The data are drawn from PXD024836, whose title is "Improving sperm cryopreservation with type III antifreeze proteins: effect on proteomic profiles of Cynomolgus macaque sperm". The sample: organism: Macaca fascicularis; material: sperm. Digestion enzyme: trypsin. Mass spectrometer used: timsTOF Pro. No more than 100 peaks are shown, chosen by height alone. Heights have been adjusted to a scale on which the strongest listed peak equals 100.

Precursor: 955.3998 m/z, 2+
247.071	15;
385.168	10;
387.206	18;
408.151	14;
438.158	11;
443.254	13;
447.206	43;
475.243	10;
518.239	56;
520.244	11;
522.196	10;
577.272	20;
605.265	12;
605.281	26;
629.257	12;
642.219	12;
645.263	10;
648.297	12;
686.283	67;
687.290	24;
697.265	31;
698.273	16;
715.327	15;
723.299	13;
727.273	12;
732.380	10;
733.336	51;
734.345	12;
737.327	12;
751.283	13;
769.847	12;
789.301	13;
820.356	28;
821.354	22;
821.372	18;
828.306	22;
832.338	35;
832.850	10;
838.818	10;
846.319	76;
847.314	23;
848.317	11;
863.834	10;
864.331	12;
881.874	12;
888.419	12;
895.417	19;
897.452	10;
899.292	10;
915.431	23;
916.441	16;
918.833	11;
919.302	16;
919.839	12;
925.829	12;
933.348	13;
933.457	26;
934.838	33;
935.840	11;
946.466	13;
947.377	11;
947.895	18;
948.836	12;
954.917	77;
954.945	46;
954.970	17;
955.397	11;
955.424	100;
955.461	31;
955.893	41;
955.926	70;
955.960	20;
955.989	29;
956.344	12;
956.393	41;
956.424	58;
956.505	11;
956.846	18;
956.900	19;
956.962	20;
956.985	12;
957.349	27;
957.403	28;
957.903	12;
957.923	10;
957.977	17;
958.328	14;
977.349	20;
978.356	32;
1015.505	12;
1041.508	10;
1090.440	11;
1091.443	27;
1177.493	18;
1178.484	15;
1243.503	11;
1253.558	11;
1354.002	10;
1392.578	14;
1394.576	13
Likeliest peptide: AIMMASQSLMC(cam)GHQDVM (confident, 99%)
Modifications: carbamidomethylation on C11
Formula: C76H128N22O25S5
Precursor mass error: -9.1 ppm
Bonds covered: 9 of 16
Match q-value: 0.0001
Observed mass: 1908.785 Da
Cleavage: one end was not made by the enzyme
Stretches of unproven order: A1-M4, H13-M17
Peaks accounted for: 846.319 y7; 686.283 y6; 518.239 b5; 733.336 b7; 447.206 b4; 820.356 b8; 605.281 b6; 933.457 b9; 687.290 y6 isotope; 915.431 b9-H2O; 828.306 y7-H2O; 821.354 b8 isotope; 977.349 y8; 1177.493 y10; 916.441 b9-H2O isotope; 715.327 b7-H2O; 1392.578 y12; 723.299 y13-H2O++; 789.301 y14-NH3++; 734.345 b7 isotope; 629.257 y5; 1090.440 y9